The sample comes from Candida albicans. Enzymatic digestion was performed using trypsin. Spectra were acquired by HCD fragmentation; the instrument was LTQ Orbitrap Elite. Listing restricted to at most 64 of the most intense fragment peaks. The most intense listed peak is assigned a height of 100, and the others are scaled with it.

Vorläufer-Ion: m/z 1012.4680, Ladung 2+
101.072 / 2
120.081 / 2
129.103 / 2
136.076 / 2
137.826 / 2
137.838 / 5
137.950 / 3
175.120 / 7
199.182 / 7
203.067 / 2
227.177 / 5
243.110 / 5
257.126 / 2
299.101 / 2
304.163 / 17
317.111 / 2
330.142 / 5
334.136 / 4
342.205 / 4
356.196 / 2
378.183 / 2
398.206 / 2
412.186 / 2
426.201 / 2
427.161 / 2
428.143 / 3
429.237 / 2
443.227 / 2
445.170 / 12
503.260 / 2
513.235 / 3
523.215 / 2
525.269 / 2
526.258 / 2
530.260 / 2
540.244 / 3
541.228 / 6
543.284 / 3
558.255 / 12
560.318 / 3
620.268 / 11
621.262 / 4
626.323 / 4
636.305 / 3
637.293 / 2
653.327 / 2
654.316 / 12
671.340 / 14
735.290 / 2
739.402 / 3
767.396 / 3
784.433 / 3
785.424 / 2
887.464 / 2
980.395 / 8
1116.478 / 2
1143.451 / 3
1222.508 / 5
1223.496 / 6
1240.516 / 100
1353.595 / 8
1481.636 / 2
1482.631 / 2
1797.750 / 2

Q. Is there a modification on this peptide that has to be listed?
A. No, there is none to report.

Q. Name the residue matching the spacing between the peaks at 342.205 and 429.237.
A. A difference of 87.032 is observed; it matches serine (S), residue mass 87.032.

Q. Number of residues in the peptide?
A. Peptide length = 18 residues.

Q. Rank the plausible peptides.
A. LIDSNQIPYGSTDSNDER (confidence 0.99)

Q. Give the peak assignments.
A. 101.07 is immonium Q, 136.08 is immonium Y, 175.12 is y1+, 199.18 is a2+, 203.07 is int DS, 227.18 is b2+, 243.11 is int NQ, 299.10 is int DSN-H2O, 304.16 is y2+, 317.11 is int DSN, 330.14 is int SNQ, 342.21 is b3+, 356.20 is int NQI, 429.24 is b4+, 443.23 is int SNQI, 445.17 is int DSNQ, 525.27 is b5-H2O+, 526.26 is b5-NH3+, 543.28 is b5+, 620.27 is y5+, 653.33 is b6-H2O+, 654.32 is b6-NH3+, 671.34 is b6+, 735.29 is y6+, 767.40 is b7-NH3+, 784.43 is b7+, 980.40 is y9+, 1143.45 is y10+, 1222.51 is y11-H2O+, 1223.50 is y11-NH3+, 1240.52 is y11+, 1353.60 is y12+, 1797.75 is y16+